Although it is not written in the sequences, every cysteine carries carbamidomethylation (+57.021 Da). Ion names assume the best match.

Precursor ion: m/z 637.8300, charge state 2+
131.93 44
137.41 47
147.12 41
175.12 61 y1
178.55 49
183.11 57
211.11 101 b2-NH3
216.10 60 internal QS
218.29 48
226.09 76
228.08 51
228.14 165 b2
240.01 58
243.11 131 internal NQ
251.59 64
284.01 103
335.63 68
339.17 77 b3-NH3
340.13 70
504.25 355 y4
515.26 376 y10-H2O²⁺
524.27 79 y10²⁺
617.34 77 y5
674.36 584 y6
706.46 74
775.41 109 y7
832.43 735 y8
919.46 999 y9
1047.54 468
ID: LNQSGTGLNQSR - confident, 99%
PTMs: none; Monoisotopic mass: 1273.6375 Da; Error: +6.2 ppm; Bond coverage: 8 of 11; Protein: Mastermind-like protein 2 (MAML2, Q8IZL2); Residues: 1062-1073; Precursor neutral mass: 1273.645 Da

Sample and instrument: organism=Homo sapiens. Fragmentation method: HCD.